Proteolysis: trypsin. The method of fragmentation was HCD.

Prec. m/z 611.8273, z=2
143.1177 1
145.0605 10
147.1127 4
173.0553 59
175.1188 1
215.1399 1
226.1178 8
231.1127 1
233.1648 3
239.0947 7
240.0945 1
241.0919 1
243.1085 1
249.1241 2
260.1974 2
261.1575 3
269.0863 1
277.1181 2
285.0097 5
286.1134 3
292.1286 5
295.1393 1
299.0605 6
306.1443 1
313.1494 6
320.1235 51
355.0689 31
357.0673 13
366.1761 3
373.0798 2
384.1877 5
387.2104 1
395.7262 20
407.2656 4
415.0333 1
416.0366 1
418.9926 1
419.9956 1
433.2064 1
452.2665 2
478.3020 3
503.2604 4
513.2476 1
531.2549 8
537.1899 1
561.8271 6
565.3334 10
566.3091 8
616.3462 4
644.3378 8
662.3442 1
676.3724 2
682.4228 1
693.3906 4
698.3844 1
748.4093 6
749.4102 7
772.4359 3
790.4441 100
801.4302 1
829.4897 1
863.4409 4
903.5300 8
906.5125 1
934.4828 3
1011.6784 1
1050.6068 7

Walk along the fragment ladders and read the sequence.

A precursor at m/z 611.8273 with charge 2+ means a neutral mass of 1221.640 Da.

Stepping through the y ions from the C-terminus, beginning from water plus a proton (19.018):
y1 147.1127: +128.0949 = K
y2 260.1974: +113.0847 = L/I
y3 407.2656: +147.0682 = F
y4 478.3020: +71.0364 = A
y5 565.3334: +87.0314 = S
y6 693.3906: +128.0572 = Q
y7 790.4441: +97.0535 = P
y8 903.5300: +113.0859 = L/I
Whole peptide (MH+) minus the last y ion: 319.12 = a gap, left open

Take a proton (1.007) as the start and read the b series from the N-terminus:
b? 173.0553: +172.0480 = possibly D + G (order not shown)
b? 320.1235: +147.0682 = F
b? 433.2064: +113.0829 = L/I

That gives <gap 172.0480>FLPQSAFLK; these steps do not settle the rest. Any L could be I.

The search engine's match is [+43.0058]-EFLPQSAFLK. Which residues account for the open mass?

[+43.0058]-E accounts for the 172.0480 gap (calc. 172.048).
Calculated mass 1221.639 Da; observed 1221.640 Da.

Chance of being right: 99%
Peak identities: 147.1127 (y1 +K) | 260.1974 (y2 +L) | 407.2656 (y3 +F) | 478.3020 (y4 +A) | 565.3334 (y5 +S) | 693.3906 (y6 +Q) | 790.4441 (y7 +P) | 395.7262 (y7++) | 903.5300 (y8 +L) | 452.2665 (y8++) | 173.0553 (b1 +[+43.0058]-E) | 320.1235 (b2 +F) | 433.2064 (b3 +L) | 772.4359 (y7-H2O) | 387.2104 (y7-NH3++) | 145.0605 (a1) | 292.1286 (a2) | 226.1178 (int. PQ) | 233.1648 (int. FL-CO) | 261.1575 (int. FL) | 295.1393 (int. PQS-H2O) | 306.1443 (int. SAF) | 313.1494 (int. PQS) | 384.1877 (int. PQSA) | 531.2549 (int. PQSAF) | 644.3378 (int. PQSAFL)